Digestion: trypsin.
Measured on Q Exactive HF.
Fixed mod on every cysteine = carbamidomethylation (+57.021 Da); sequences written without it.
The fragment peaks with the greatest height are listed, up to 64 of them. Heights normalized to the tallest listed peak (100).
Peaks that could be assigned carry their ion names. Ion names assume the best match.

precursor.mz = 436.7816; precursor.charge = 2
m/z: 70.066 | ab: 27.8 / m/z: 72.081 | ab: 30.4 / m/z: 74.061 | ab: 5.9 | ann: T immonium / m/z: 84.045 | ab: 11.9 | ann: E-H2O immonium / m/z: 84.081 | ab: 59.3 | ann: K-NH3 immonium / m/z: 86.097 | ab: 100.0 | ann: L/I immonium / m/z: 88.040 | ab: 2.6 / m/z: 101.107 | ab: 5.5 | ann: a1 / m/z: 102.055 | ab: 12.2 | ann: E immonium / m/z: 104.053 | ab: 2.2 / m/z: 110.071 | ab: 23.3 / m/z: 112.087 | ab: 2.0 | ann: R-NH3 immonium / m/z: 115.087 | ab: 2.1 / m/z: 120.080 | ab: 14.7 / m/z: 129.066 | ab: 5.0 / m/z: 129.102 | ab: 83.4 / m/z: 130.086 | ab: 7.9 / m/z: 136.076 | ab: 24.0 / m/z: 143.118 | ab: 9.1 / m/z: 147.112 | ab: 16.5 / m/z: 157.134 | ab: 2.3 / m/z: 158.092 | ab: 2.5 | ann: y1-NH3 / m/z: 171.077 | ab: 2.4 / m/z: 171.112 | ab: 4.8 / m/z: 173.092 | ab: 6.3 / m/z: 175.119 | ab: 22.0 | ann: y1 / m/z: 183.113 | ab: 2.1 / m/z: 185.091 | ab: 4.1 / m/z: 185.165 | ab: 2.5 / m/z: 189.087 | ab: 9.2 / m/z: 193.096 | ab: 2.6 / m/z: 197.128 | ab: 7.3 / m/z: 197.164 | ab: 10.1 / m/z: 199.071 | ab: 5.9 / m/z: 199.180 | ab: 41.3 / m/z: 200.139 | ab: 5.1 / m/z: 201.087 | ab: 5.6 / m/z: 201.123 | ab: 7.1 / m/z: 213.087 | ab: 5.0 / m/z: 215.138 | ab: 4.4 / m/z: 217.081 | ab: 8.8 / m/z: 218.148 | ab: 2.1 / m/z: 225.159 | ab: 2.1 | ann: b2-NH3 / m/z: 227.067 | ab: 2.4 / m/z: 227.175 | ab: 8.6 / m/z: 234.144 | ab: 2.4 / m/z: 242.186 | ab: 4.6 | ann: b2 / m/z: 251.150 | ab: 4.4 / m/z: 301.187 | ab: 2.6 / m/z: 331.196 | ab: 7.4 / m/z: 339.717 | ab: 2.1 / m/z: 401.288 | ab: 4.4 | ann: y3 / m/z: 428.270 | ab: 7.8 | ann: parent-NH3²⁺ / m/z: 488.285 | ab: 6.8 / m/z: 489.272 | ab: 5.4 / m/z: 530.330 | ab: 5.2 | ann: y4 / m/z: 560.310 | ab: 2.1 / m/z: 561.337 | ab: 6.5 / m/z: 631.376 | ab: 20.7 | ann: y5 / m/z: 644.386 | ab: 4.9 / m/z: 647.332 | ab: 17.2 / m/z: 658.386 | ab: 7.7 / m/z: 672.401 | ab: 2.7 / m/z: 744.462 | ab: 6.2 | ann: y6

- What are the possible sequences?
  - KLTELLR - near certain, 98%